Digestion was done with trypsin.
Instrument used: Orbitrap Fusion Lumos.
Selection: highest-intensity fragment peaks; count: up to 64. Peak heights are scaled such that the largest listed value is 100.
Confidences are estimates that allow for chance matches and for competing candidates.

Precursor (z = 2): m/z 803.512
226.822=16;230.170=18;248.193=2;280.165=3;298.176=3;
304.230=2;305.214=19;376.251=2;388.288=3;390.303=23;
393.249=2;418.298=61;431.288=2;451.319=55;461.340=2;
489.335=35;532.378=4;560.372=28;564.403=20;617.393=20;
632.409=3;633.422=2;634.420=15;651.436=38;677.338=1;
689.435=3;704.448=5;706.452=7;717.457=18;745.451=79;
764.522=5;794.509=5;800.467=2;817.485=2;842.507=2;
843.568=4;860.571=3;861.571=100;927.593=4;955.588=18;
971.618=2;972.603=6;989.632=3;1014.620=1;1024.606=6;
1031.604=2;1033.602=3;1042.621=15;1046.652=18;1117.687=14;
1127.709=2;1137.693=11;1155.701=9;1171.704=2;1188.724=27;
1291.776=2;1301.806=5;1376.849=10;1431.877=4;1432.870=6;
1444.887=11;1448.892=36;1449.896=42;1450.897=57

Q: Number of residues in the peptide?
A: Number of residues: 10.

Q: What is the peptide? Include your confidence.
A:
1. [TMTpro]-IAAGQPLSIK[TMTpro] | near certain, 99%

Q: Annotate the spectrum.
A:
861.571 → y5+
745.451 → b5+
418.298 → b1+
451.319 → y1+
651.436 → y3+
489.335 → b2+
560.372 → b3+
1188.724 → y9+
390.303 → a1+
564.403 → y2+
617.393 → b4+
305.214 → intact tag
1046.652 → y7+
717.457 → a5+
955.588 → b7+
1042.621 → b8+
1117.687 → y8+
1137.693 → b9-H2O+
1155.701 → b9+
1024.606 → b8-H2O+
972.603 → y6-NH3+
794.509 → precursor-H2O++
764.522 → y4+
927.593 → a7+
532.378 → a3+
843.568 → y5-H2O+
989.632 → y6+
280.165 → int PLS-H2O
298.176 → int PLS
461.340 → a2+
971.618 → y6-H2O+
842.507 → b6+
1127.709 → a9+
633.422 → y3-H2O+
1171.704 → y9-NH3+
431.288 → y5++
1014.620 → a8+

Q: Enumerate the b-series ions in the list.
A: b1, b2, b3, b4, b5, b6, b7, b8 and b9.

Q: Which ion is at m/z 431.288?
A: m/z 431.288 is labelled y5++, which refers to the last 5 residues (PLSIK), charge 2+.

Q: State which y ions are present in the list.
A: y1, y2, y3, y4, y5, y6, y7, y8 and y9.

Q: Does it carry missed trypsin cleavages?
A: No site was missed.